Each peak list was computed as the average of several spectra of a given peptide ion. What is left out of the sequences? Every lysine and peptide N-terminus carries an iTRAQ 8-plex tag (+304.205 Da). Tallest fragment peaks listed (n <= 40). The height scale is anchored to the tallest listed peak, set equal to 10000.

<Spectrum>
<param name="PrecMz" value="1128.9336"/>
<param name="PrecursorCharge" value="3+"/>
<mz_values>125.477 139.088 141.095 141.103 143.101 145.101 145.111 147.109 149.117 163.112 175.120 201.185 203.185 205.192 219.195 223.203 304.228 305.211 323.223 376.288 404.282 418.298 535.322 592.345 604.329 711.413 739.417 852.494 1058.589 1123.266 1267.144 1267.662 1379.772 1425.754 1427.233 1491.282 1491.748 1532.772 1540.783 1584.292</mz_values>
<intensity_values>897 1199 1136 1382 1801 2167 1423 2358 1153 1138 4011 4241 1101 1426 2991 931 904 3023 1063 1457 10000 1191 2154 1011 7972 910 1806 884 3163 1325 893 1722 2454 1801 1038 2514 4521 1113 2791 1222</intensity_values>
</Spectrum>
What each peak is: 175.120 y1 +R, 604.329 y5, 1379.772 y9, 1058.589 y16^2, 1267.144 y21^2, 1491.282 y25^2, 404.282 b1 +V, 535.322 b2 +M, 592.345 b3 +G, 739.417 b4 +F, 852.494 b5 +I, 1425.754 b11, 376.288 a1, 711.413 a4, 1123.266 parent-NH3^3, 305.211 cleaved tag, 1267.662 y21^2 13C
Sequence: VMGFIGGTSDRPAPISDKEVDAIMNR, fairly confident, 90%
Monoisotopic mass: 3383.7791 Da
Source protein: Transcription termination/antitermination protein NusG (nusG, P0AFG0)
Residues: 89-114
Protein's organism: Escherichia coli
Residues the ladder does not order: G6-D10, P12-D17, K18-D21, A22-N25

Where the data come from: The sample was prepared from Escherichia coli. Fragmentation type: HCD.